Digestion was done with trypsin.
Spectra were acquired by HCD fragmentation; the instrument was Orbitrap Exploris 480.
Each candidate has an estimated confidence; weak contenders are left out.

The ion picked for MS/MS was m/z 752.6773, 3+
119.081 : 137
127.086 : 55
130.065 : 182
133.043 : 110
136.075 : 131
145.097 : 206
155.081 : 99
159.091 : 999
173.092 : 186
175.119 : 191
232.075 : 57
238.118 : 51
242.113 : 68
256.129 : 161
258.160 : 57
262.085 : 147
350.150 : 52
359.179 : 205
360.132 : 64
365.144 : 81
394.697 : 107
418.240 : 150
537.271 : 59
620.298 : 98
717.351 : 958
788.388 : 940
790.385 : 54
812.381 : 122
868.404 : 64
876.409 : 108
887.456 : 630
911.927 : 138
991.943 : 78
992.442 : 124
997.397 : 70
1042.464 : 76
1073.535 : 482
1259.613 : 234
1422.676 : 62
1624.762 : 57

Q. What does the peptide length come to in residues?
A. 19 residues long.

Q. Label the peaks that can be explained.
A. y1 = 175.119; y3 = 418.240; y5 = 620.298; y6 = 717.351; y6^2+ = 359.179; y7 = 788.388; y7^2+ = 394.697; y8 = 887.456; y9 = 1073.535; y9^2+ = 537.271; y10 = 1259.613; y11 = 1422.676; y13^2+ = 812.381; y14^2+ = 876.409; y15^2+ = 911.927; y16^2+ = 991.943; y17^2+ = 1042.464; b2 = 173.092; b9 = 997.397; b2-H2O = 155.081; b3-H2O = 256.129; a2 = 145.097; internal C(+57.02)A = 232.075; internal TC(+57.02) = 262.085; internal YW = 350.150; internal C(+57.02)AQ = 360.132; internal SNY = 365.144; imm(C(cam)) = 133.043; imm(Y) = 136.075; imm(W) = 159.091; y16^2+ isotope = 992.442

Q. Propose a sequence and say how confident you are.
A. ATTC(+57.02)AQSNYWWVAPSDKDR
Conf.: 0.99
Other candidates: none